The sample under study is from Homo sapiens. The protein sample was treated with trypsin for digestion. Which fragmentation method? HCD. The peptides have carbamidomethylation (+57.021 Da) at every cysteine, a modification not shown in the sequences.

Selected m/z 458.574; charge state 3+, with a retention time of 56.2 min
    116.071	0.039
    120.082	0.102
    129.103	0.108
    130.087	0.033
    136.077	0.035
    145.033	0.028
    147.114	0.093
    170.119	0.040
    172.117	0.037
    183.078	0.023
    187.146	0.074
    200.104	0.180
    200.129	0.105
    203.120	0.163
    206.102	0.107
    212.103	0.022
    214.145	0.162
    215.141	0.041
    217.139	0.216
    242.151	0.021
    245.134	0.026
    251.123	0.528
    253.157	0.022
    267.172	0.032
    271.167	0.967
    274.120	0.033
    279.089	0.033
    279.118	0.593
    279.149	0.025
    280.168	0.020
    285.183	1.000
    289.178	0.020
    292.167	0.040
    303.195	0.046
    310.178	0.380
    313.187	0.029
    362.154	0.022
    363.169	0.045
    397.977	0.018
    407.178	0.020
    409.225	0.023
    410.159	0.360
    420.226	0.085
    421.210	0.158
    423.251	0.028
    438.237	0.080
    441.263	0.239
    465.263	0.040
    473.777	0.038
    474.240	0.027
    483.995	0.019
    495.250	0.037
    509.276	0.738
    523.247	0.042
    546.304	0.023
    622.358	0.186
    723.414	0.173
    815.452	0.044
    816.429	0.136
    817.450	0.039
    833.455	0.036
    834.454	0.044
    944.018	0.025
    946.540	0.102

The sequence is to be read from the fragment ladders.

In neutral form, the 3+ precursor at m/z 458.574 has a mass of 1372.700 Da.

For the y series, read from the C-terminus and start from water plus a proton (19.018):
y1 147.114: +128.096 = K
y2 310.178: +163.064 = Y
y3 438.237: +128.059 = Q
y4 509.276: +71.039 = A
y5 622.358: +113.082 = L/I
y6 723.414: +101.056 = T
Last y ion to whole peptide (MH+): 650.29 = an open gap

b ions read from the N-terminal end; the starting point is a proton (1.007):
b2 279.118: +278.111 = a mass that would fit F + M
b3 410.159: +131.041 = M
b4 523.247: +113.088 = L/I

Across the two ladders, b 523.247 to the complement of y 723.414: 128.05 = Q

The steps fix [278.111]MLQTLAQYK, where a mass stands for residues that they leave open. Any L could be I.

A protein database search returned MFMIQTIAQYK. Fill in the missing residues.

Gap 278.111 -> MF (278.109)
Total: 1372.688 Da calculated, 1372.700 Da from the precursor.

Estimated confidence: secure
Fragment annotation: {"120.082": "immonium F", "129.103": "y1-H2O", "130.087": "y1-NH3", "136.077": "immonium Y", "147.114": "y1", "187.146": "int. TI-CO", "200.104": "int. AQ", "215.141": "int. TI", "217.139": "int. MI-CO", "242.151": "int. IQ", "245.134": "int. MI", "251.123": "a2", "279.118": "b2", "292.167": "y2-H2O", "310.178": "y2", "313.187": "int. IAQ", "363.169": "int. AQY", "410.159": "b3", "420.226": "y3-H2O", "421.210": "y3-NH3", "438.237": "y3", "473.777": "y8-H2O²⁺", "474.240": "int. MIQT", "495.250": "a4", "509.276": "y4", "523.247": "b4", "622.358": "y5", "723.414": "y6", "833.455": "y7-H2O", "946.540": "y8-H2O"}